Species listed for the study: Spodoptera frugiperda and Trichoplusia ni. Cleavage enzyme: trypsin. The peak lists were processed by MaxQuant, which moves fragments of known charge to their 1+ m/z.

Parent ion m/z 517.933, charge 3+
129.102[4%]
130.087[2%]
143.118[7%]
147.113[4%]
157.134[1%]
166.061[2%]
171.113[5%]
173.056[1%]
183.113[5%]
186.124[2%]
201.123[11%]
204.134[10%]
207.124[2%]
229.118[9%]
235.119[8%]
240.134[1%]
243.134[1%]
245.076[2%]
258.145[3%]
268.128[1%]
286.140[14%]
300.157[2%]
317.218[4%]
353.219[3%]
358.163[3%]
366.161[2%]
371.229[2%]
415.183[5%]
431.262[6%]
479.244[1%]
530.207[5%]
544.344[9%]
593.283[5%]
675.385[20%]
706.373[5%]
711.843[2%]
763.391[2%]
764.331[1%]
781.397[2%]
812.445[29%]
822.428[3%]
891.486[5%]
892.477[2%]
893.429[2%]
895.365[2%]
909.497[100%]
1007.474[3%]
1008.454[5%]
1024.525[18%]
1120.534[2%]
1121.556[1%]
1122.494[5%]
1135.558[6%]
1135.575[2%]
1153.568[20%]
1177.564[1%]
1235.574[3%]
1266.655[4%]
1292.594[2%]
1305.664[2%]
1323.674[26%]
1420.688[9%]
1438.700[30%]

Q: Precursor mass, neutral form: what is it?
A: The calculation (m/z − 1.00728) × 3 returns 1550.777 Da.

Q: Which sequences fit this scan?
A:
1) IDGLEDPHMLNLGK [secure]

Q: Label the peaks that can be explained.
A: y1-H2O 129.102, y1-NH3 130.087, int GL-CO 143.118, y1 147.113, int GL 171.113, int DG 173.056, y2-H2O 186.124, a2 201.123, y2 204.134, int PH-CO 207.124, b2 229.118, int PH 235.119, int LE 243.134, int ED 245.076, a3 258.145, b3-H2O 268.128, b3 286.140, int GLE 300.157, y3 317.218, int LED 358.163, int PHM 366.161, int DGLE 415.183, y4 431.262, int PHML 479.244, y5 544.344, int PHMLN 593.283, y6 675.385, int PHMLNL 706.373, y7 812.445, y8-NH3 892.477, y8 909.497, b9 1008.454, y9 1024.525, y10-H2O 1135.558, y10 1153.568, b11 1235.574, y11 1266.655, y12-H2O 1305.664, y12 1323.674, y13-H2O 1420.688, y13 1438.700

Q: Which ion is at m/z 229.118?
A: The m/z 229.118 peak is b2, meaning the first 2 residues (ID), charge 1+.